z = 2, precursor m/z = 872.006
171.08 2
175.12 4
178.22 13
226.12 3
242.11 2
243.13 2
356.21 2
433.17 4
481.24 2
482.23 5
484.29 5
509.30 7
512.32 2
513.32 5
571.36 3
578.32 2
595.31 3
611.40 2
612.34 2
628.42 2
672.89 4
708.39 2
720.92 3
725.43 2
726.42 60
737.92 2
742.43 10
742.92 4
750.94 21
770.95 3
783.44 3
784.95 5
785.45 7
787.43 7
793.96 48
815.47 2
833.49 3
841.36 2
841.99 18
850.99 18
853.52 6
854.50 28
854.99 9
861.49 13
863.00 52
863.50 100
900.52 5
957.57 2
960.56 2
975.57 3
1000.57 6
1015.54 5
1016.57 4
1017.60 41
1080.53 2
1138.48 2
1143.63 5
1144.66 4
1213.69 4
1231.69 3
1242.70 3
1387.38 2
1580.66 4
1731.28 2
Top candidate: LELRVDGPPPRPQLR
Confidence: 0.99
Other possibilities: -
Modifications: none
Molecular formula: C77H131N25O21
Theoretical neutral mass: 1741.9951 Da
Share of listed intensity explained: 57%
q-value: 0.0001
Peak assignments:
| m/z | ion |
|---|---|
| 175.12 | y1 |
| 513.32 | y4 |
| 960.56 | y8 |
| 1017.60 | y9 |
| 509.30 | y9(2+) |
| 1231.69 | y11 |
| 750.94 | y13(2+) |
| 815.47 | y14(2+) |
| 243.13 | b2 |
| 356.21 | b3 |
| 512.32 | b4 |
| 726.42 | b6 |
| 783.44 | b7 |
| 784.95 | b14(2+) |
| 1000.57 | y9-NH3 |
| 742.43 | y13-NH3(2+) |
| 863.00 | precursor-H2O(2+) |
| 863.50 | precursor-NH3(2+) |
| 226.12 | int PQ |
| 484.29 | int LRVD |
| 785.45 | b14(2+) 13C |

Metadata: Biological source: Macaca mulatta. The sample: material: depleted plasma; health: cortical injury of primary motor cortex; time: 14 days after injury (before second infusion). For digestion, trypsin was used. Fragmentation by HCD; spectra measured on Orbitrap Fusion Lumos.